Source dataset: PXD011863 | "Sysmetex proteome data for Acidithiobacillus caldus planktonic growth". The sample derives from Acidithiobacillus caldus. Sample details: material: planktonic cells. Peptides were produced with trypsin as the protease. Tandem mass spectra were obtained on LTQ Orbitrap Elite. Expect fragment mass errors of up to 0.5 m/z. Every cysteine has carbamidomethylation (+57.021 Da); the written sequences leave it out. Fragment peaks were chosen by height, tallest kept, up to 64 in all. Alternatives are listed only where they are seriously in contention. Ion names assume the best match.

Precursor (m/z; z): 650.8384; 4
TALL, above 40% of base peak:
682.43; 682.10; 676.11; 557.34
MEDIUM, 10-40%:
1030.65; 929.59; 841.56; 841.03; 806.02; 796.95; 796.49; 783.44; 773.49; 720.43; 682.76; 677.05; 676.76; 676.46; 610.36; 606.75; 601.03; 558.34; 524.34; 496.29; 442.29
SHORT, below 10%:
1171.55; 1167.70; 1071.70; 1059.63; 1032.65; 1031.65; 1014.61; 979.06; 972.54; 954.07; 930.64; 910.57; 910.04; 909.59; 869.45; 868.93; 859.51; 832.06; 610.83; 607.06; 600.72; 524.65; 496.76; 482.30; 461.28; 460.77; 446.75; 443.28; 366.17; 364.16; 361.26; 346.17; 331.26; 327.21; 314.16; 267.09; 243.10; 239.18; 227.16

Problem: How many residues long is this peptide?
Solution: 24 residues long.

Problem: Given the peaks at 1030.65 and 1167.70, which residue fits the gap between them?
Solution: It works out to 137.05, which fits histidine (H) (residue mass 137.06).

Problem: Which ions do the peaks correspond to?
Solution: 331.26 -> y3 +ALK, 773.49 -> y7, 929.59 -> y9 +GV, 1030.65 -> y10 +T, 1167.70 -> y11 +H, 841.03 -> y16²⁺, 909.59 -> y17²⁺ +H, 606.75 -> y17³⁺, 682.10 -> y19³⁺ +PE, 720.43 -> y20³⁺ +D, 442.29 -> b4, 557.34 -> b5 +D, 783.44 -> b7 +PE, 460.77 -> b8²⁺ +H, 496.29 -> b9²⁺ +A, 524.34 -> b14³⁺, 796.49 -> y15-H2O²⁺, 832.06 -> y16-H2O²⁺, 610.36 -> b11²⁺ or b17³⁺, 558.34 -> b5+i, 930.64 -> y9+i, 1031.65 -> y10+i

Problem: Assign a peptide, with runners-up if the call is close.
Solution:
#1 VRADDPEHALDTLHTGVEAIEALK: very strong, 99%

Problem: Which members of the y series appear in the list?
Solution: y3, y7, y9, y10, y11, y16, y17, y19 and y20.